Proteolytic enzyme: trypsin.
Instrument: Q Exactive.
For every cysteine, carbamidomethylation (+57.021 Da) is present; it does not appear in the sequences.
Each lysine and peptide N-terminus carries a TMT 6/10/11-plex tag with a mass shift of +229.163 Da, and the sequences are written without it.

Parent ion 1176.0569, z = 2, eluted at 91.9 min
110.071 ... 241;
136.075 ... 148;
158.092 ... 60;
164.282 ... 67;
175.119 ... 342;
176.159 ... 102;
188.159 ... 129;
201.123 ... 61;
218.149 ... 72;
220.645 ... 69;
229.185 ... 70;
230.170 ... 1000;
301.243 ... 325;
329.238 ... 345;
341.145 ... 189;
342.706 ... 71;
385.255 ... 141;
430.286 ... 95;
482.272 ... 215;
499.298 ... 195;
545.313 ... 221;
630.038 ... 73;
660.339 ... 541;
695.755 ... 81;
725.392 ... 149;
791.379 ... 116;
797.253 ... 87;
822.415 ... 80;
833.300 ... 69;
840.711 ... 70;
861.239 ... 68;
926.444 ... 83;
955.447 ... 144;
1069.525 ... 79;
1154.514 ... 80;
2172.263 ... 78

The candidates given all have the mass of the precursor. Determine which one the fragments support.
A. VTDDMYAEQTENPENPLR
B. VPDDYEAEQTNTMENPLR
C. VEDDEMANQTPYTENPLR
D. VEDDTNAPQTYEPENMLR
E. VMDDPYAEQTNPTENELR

VTDDMYAEQTENPENPLR, candidate A. The matched b and y ions number 11 for A, 4 for B, 4 for C, 2 for D and 3 for E.

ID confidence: confident
Peak annotations: 175.119 y1, 385.255 y3, 499.298 y4, 725.392 y6, 1069.525 y9, 329.238 b1, 430.286 b2, 545.313 b3, 660.339 b4, 791.379 b5, 1154.514 b8, 158.092 y1-NH3, 482.272 y4-NH3, 822.415 y7-NH3, 301.243 a1, 341.145 int. ENP, 136.075 imm(Y), 230.170 intact tag